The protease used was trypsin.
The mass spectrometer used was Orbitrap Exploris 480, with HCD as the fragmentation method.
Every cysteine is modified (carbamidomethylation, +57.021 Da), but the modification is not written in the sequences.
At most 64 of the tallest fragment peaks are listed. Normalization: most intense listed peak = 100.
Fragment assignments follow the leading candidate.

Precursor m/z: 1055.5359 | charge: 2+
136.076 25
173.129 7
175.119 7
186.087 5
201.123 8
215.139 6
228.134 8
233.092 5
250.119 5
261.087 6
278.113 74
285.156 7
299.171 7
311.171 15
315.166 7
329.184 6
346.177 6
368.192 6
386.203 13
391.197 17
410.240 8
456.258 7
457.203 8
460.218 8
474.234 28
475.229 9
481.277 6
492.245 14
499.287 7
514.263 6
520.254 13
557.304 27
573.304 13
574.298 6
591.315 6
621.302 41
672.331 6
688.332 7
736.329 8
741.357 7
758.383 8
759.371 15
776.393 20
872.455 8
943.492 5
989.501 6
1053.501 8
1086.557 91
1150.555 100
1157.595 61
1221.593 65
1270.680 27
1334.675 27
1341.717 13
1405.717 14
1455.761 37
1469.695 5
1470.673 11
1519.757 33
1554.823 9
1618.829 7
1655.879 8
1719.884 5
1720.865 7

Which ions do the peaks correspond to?
1150.555 y10; 1086.557 y10-CH4SO; 278.113 b2; 1221.593 y11; 1157.595 y11-CH4SO; 621.302 y5; 1455.761 y14-CH4SO; 1519.757 y14; 474.234 b4-H2O; 557.304 y5-CH4SO; 1334.675 y12; 1270.680 y12-CH4SO; 136.076 immonium Y; 776.393 b7; 391.197 b3; 759.371 b7-NH3; 311.171 NIT-H2O internal; 1405.717 y13; 492.245 b4; 520.254 y4; 386.203 TVNA internal; 1341.717 y13-CH4SO; 573.304 b5-H2O; 1554.823 y15-CH4SO; 228.134 NI internal; 201.123 TV internal; 758.383 b7-H2O; 1053.501 y9; 1655.879 y16-CH4SO; 736.329 y6; 872.455 b8-NH3; 688.332 b6-NH3; 1618.829 y15; 456.258 y4-CH4SO; 173.129 TV-CO internal; 285.156 VNA internal; 299.171 NAI internal; 175.119 y1; 315.166 TVN internal; 672.331 y6-CH4SO; 989.501 y9-CH4SO; 261.087 b2-NH3; 591.315 b5; 329.184 NIT internal; 215.139 IT internal; 186.087 NA internal; 250.119 a2; 1719.884 y16; 943.492 b9-NH3

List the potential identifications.
YNITVNAIAPGFIDTPM[Oxidation]TR, firm

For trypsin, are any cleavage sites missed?
No missed sites.